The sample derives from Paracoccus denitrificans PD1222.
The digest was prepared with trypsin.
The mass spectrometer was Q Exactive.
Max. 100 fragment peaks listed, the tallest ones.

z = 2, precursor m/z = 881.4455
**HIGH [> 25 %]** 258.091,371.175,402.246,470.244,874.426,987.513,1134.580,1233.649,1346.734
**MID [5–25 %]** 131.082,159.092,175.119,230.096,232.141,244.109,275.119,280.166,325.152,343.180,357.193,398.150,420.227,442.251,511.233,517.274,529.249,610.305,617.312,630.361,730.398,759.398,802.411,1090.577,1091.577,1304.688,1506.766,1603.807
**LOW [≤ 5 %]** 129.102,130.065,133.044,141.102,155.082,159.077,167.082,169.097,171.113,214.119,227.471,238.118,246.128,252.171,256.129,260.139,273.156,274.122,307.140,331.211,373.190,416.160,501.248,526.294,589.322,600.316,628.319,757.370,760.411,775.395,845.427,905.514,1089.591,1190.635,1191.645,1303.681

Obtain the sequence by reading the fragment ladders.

From precursor m/z 881.4455 and charge 2+, the neutral mass comes to 1760.876 Da.

y series, read from the C-terminus, beginning at water plus a proton (19.018):
y1 175.119: +156.101 = R
y2 232.141: +57.022 = G
y3 331.211: +99.070 = V
y4 402.246: +71.035 = A
y5 517.274: +115.028 = D
y6 630.361: +113.087 = L/I
y7 759.398: +129.037 = E
y8 874.426: +115.028 = D
y9 987.513: +113.087 = L/I
y10 1134.580: +147.067 = F
y11 1233.649: +99.069 = V
y12 1346.734: +113.085 = L/I
y13 1506.766: +160.032 = C(+57.02)
y14 1603.807: +97.041 = P
MH+ minus the last y ion: 158.08 = a gap that could be A + S, or G + T

b series, N-terminal end first, starting from the mass of a proton (1.007):
b2 159.077: +158.070 = a gap that could be A + S, or G + T
b3 256.129: +97.052 = P
b4 416.160: +160.031 = C(+57.02)
b5 529.249: +113.089 = L/I
b6 628.319: +99.070 = V

Sequence with mass gaps: <158.070>PC(cam)LVFLDELDAVGR. Mass does not tell L from I, so L stands for either.

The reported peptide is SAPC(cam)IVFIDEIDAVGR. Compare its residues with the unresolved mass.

The gap of 158.070 is SA, calculated 158.069.
Peptide mass: 1760.877 Da (calculated).

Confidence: 99%
Assigned peaks: a2 at 131.08 | Imm-C(cam) at 133.04 | int(AP-28) at 141.10 | b2 at 159.08 | int(AP) at 169.10 | int(AV) at 171.11 | y1 at 175.12 | int(PC(cam)-28) at 230.10 | y2 at 232.14 | b3-18 at 238.12 | int(C(cam)I-28) at 246.13 | b3 at 256.13 | int(PC(cam)) at 258.09 | int(C(cam)I) at 274.12 | y3 at 331.21 | int(PC(cam)I) at 371.18 | int(C(cam)IV) at 373.19 | b4-18 at 398.15 | y4 at 402.25 | b4 at 416.16 | int(PC(cam)IV) at 470.24 | a5 at 501.25 | b5-18 at 511.23 | y5 at 517.27 | b5 at 529.25 | a6 at 600.32 | b6-18 at 610.31 | int(PC(cam)IVF) at 617.31 | b6 at 628.32 | y6 at 630.36 | int(PC(cam)IVFI) at 730.40 | b7-18 at 757.37 | y7 at 759.40 | y14(2+) at 802.41 | y8 at 874.43 | y9 at 987.51 | y10 at 1134.58 | y11 at 1233.65 | y12 at 1346.73 | y13 at 1506.77 | y14 at 1603.81